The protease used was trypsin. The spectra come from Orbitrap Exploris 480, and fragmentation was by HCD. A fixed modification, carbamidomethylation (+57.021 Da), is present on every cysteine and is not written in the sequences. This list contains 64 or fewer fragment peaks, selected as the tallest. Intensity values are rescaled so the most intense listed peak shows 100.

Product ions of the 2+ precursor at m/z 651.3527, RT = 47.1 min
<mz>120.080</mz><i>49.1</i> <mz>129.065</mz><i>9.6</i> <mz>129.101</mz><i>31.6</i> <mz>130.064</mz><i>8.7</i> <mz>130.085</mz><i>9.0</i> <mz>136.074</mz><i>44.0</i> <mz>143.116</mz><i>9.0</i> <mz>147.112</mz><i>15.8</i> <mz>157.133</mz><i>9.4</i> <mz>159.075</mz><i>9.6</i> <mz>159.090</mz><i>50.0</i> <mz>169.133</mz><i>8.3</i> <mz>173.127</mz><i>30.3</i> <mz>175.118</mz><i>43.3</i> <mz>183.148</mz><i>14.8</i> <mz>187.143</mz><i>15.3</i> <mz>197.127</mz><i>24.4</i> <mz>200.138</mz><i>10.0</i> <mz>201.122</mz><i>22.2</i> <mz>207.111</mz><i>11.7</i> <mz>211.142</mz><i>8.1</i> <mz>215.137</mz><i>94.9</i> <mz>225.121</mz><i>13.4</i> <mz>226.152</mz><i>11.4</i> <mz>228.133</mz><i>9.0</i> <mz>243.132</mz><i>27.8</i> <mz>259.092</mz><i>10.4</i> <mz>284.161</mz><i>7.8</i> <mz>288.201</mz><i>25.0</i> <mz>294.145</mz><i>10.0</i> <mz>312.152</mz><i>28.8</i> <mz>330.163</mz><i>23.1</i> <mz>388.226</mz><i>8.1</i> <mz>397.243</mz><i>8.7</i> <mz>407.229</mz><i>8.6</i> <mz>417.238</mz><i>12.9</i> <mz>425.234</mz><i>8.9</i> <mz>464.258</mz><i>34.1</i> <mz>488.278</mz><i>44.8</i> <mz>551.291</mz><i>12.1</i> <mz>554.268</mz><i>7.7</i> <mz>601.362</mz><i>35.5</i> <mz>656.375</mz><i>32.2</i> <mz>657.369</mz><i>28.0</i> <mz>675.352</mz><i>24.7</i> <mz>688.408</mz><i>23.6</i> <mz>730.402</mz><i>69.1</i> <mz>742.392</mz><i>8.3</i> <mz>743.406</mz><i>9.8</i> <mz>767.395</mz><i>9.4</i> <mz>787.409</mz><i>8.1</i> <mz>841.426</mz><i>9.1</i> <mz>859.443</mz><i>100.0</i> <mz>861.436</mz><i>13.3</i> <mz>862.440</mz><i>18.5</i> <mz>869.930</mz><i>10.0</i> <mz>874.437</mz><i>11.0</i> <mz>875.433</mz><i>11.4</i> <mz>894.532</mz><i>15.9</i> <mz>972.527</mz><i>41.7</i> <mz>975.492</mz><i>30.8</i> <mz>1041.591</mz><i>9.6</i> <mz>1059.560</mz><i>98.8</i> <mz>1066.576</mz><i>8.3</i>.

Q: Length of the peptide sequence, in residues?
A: It has 11 residues.

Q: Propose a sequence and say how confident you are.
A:
#1 ELSLEEIAEIR, 0.99

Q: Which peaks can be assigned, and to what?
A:
175.118,y1 +R
288.201,y2 +I
417.238,y3 +E
488.278,y4 +A
601.362,y5 +I
730.402,y6 +E
859.443,y7 +E
972.527,y8 +L
1059.560,y9 +S
243.132,b2 +EL
330.163,b3 +S
841.426,y7-H2O
225.121,b2-H2O
312.152,b3-H2O
425.234,b4-H2O
215.137,a2
173.127,int. LS-CO
201.122,int. LS
259.092,int. EE

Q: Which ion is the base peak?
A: The ion at m/z 859.443 is y7, corresponding to the last 7 residues (EEIAEIR), charge 1+.

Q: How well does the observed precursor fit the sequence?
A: Taking 651.3510 as the calculated m/z, the error equals +2.6 ppm.